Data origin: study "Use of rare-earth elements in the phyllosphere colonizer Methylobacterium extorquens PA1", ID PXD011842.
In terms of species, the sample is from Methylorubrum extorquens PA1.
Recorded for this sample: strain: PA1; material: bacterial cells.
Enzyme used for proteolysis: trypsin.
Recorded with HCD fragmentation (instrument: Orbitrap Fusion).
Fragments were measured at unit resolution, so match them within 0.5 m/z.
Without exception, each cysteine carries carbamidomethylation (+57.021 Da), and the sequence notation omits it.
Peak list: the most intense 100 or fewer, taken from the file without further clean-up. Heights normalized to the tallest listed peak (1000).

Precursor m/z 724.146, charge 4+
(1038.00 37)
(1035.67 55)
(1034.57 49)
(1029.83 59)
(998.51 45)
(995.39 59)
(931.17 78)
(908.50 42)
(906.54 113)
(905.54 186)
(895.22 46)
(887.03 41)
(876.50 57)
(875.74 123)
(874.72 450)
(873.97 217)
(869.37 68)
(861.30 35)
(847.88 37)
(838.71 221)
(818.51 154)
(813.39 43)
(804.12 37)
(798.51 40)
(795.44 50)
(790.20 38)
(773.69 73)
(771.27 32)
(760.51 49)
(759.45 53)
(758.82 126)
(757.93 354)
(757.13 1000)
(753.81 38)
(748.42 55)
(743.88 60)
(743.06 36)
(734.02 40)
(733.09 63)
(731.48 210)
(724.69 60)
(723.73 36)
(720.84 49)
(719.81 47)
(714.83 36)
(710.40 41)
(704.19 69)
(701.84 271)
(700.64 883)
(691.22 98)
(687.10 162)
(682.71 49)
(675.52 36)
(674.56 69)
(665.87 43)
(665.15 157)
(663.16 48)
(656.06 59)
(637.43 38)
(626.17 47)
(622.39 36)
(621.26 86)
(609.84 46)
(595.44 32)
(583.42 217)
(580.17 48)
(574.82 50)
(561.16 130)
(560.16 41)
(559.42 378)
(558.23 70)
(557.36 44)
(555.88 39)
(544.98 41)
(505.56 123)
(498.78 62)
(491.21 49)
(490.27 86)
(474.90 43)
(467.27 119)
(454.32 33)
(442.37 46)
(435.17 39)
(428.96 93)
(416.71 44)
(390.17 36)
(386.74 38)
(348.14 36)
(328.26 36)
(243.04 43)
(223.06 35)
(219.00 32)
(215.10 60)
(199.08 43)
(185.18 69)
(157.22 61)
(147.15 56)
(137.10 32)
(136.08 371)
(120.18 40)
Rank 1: RLPAALHPWATNALYALESSGLATLEK (prob. 99%)
PTMs: none
Intensity explained: 47%
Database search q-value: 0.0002
Measured neutral mass: 2892.555 Da
Peak assignments:
- Imm-Y, 136.08
- y1, 147.15
- b8^2+, 428.96
- b13^3+, 467.27
- y4, 490.27
- b15^3+, 559.42
- b16^3+, 583.42
- b12^2+, 665.15
- y13^2+ or b13-18^2+, 691.22
- b13^2+, 700.64
- y7, 731.48
- b14^2+, 757.13
- b7, 759.45
- y8, 818.51
- b15^2+, 838.71
- b16^2+, 873.97
- y9, 905.54
- y9 iso1, 906.54
- y10, 1034.57